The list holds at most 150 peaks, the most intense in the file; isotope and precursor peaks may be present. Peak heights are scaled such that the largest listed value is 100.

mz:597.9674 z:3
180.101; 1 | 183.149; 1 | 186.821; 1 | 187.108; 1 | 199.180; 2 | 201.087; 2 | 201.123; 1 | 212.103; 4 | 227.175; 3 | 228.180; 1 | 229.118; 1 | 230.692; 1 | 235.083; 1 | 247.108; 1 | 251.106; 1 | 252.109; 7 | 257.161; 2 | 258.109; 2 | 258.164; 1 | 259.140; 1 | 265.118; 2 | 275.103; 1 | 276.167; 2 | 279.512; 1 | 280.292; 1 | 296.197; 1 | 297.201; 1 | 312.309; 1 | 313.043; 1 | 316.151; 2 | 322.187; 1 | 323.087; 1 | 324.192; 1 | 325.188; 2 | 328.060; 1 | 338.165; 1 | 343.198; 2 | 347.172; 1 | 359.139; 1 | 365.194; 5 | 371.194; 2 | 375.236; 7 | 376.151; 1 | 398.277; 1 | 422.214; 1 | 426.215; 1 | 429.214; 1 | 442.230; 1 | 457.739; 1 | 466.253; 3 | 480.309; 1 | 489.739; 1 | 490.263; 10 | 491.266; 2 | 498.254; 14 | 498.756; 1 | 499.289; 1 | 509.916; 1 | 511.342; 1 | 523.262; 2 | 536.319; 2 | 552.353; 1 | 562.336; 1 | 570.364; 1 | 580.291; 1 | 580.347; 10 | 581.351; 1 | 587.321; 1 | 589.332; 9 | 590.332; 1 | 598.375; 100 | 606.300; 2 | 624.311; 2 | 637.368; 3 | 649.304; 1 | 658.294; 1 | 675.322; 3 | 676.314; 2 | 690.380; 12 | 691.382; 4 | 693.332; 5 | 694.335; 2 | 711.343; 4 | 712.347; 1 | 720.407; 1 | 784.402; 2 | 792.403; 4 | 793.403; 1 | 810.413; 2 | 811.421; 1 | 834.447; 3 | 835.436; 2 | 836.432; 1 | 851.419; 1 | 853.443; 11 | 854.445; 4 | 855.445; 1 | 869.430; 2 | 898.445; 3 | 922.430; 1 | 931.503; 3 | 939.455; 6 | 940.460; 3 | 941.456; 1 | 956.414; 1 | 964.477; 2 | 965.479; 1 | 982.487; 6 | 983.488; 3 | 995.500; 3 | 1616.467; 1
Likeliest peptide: NHIGTTSVEYTVDVTR 99%
Calculated monoisotopic mass: 1790.8799 Da
Intensity explained: 40%
Protein's organism: Chlorobaculum tepidum
Residues the ladder does not order: N1-H2, T15-R16
Fragment annotation: y6 = 690.380; y7 = 853.443; y4 = 490.263; y5 = 589.332; b2 = 252.109; y3 = 375.236; y8 = 982.487; b9 = 939.455; b7-H2O = 693.332; b3 = 365.194; y7 M+1 = 854.445; b7 = 711.343; y6 M+1 = 691.382; b8-H2O = 792.403; b9 M+1 = 940.460; y8 M+1 = 983.488; y8-H2O = 964.477; internal YT = 265.118; y4 M+1 = 491.266; b7-H2O M+1 = 694.335; y7-H2O = 835.436; b8 = 810.413; b6-H2O = 606.300; internal SVE = 316.151; b5 = 523.262; y2 = 276.167; b6 = 624.311; y2-NH3 = 259.140; internal TV = 201.123; internal SV = 187.108; y8-H2O M+1 = 965.479; b7 M+1 = 712.347; y5 M+1 = 590.332; b2-NH3 = 235.083; internal VE = 229.118; b8-H2O M+1 = 793.403; b9-NH3 = 922.430; b4 = 422.214; internal YT-H2O = 247.108; y7 M+2 = 855.445; b8 M+1 = 811.421; b7-H2O 2+ = 347.172; y7-H2O M+1 = 836.432; b9 M+2 = 941.456
Probably co-isolated: AEPNM(+15.99)TTIFR [z=2] - b2 = 201.087; y2 = 322.187; y4 = 536.319; y5 = 637.368; y6 = 784.402; y7 = 898.445; y8 = 995.500

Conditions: Source organism: Chlorobaculum tepidum TLS. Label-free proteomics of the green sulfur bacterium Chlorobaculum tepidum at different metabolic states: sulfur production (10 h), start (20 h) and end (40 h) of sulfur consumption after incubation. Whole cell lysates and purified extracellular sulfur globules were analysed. The sample: material: whole cell lysate; time: 20 hours post incubation. Protease for the digest: trypsin. MS2 fragmentation method: HCD.